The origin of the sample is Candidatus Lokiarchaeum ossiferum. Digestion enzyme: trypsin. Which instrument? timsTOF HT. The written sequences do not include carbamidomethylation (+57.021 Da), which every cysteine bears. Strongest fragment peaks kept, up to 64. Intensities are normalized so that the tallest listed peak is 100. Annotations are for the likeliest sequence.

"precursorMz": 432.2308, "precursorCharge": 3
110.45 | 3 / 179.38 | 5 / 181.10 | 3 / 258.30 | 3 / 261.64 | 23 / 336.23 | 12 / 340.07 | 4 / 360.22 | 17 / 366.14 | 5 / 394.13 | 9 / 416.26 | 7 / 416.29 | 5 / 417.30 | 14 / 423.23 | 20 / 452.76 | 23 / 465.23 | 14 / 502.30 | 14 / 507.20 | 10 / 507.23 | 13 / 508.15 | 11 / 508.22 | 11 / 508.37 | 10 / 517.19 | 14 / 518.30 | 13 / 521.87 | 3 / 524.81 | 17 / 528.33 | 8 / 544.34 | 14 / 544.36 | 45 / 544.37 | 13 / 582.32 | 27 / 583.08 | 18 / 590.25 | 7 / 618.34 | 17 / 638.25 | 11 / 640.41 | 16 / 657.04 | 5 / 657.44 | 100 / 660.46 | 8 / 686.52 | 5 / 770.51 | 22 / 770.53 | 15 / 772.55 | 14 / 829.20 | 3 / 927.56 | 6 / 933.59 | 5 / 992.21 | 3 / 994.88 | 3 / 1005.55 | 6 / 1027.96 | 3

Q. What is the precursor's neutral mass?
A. From (m/z − 1.00728) × 3 we get 1293.671 Da.

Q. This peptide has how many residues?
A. Number of residues: 10.

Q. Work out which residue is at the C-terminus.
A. K, that is, lysine.

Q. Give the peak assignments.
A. 657.44: y5; 544.36: y4; 582.32: y9²⁺; 524.81: y8²⁺; 640.41: y5-NH3; 770.53: y6; 518.30: int. YILQ; 638.25: b5; 933.59: y7

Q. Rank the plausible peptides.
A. MDDYILQLRK, 99%

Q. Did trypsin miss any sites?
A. 1, after R9.